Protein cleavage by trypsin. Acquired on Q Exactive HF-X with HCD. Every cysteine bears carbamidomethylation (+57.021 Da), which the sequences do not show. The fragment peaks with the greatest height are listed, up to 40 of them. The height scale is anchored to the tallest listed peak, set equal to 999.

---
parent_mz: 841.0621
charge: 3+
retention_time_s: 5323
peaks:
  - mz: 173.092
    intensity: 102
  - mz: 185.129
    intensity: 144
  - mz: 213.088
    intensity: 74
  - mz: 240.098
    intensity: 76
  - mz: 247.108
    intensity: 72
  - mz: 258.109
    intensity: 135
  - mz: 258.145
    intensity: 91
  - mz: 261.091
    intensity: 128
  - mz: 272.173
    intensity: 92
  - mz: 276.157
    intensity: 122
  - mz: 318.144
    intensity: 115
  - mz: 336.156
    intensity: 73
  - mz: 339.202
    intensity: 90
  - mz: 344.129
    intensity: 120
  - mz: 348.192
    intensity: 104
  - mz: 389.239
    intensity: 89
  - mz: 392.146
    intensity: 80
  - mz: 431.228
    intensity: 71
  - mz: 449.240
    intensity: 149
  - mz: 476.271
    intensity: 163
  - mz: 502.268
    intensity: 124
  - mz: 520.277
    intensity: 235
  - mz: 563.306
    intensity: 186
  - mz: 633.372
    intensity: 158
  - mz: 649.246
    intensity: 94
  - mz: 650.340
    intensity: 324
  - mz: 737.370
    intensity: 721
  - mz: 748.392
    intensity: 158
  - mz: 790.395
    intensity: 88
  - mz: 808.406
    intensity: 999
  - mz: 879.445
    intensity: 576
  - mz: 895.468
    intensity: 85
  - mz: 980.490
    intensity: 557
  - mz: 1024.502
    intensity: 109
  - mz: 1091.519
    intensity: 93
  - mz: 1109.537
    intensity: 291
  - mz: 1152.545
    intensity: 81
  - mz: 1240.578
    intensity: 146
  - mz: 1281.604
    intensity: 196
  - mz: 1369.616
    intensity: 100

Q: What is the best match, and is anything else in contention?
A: LAYVALDFEQEM[Oxidation]DTAASSSSLEK (99%)

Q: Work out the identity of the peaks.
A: 276.157 y2 +EK | 389.239 y3 +L | 476.271 y4 +S | 563.306 y5 +S | 650.340 y6 +S | 737.370 y7 +S | 808.406 y8 +A | 879.445 y9 +A | 980.490 y10 +T | 185.129 b2 +LA | 348.192 b3 +Y | 258.145 y2-H2O | 790.395 y8-H2O | 173.092 int TA | 240.098 int EQ-H2O | 258.109 int EQ | 392.146 int DFE

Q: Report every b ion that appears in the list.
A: b2 and b3.

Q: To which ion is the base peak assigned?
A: The signal at m/z 808.406 corresponds to y8, namely the last 8 residues (ASSSSLEK), charge 1+.

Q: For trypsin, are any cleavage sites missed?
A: None.

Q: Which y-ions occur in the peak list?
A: y2, y3, y4, y5, y6, y7, y8, y9 and y10.